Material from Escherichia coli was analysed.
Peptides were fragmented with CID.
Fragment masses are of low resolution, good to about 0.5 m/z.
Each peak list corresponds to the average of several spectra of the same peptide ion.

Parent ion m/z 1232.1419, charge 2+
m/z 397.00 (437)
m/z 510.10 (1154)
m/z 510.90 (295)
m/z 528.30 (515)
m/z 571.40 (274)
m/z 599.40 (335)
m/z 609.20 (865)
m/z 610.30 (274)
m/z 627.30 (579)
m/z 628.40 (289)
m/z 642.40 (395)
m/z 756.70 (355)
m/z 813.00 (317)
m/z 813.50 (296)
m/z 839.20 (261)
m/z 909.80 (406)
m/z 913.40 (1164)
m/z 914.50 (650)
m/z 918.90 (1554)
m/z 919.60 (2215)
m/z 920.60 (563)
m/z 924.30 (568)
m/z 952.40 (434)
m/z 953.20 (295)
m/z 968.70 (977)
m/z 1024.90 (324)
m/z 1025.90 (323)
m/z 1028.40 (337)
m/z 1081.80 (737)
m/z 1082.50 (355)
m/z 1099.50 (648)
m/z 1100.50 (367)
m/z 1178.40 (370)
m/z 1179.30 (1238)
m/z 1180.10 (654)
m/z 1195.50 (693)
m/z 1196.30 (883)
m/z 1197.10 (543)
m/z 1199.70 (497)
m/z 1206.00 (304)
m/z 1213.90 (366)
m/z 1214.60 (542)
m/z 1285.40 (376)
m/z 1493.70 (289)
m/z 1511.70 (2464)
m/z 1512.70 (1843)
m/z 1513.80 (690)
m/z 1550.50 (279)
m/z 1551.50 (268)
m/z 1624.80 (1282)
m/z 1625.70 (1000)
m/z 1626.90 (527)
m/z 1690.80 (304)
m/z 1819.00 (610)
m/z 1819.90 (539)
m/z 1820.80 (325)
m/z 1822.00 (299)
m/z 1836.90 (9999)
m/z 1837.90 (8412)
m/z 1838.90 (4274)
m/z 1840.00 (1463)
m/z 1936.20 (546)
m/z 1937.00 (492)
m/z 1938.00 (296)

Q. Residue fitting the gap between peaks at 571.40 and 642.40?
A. The gap equals 71.00 and corresponds to alanine (A), which has a residue mass of 71.04.

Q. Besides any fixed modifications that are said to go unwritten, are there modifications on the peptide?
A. No, there is none to report.

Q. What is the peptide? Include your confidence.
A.
* SVDILVPDLPESVADATVATWHK [99%]

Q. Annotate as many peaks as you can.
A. 510.10 [b5-H2O]; 528.30 [b5]; 571.40 [y4]; 599.40 [a6]; 609.20 [b6-H2O]; 627.30 [b6]; 628.40 [b6 M+1]; 642.40 [y5]; 813.00 [y15 2+]; 913.40 [y8]; 914.50 [y8 M+1]; 918.90 [y17 2+]; 952.40 [b9]; 968.70 [y18 2+]; 1024.90 [y19 2+]; 1028.40 [y9]; 1082.50 [y10-NH3]; 1099.50 [y10]; 1100.50 [y10 M+1]; 1493.70 [y14-H2O]; 1511.70 [y14]; 1512.70 [y14 M+1]; 1624.80 [y15]; 1625.70 [y15 M+1]; 1819.00 [y17-H2O]; 1836.90 [y17]; 1837.90 [y17 M+1]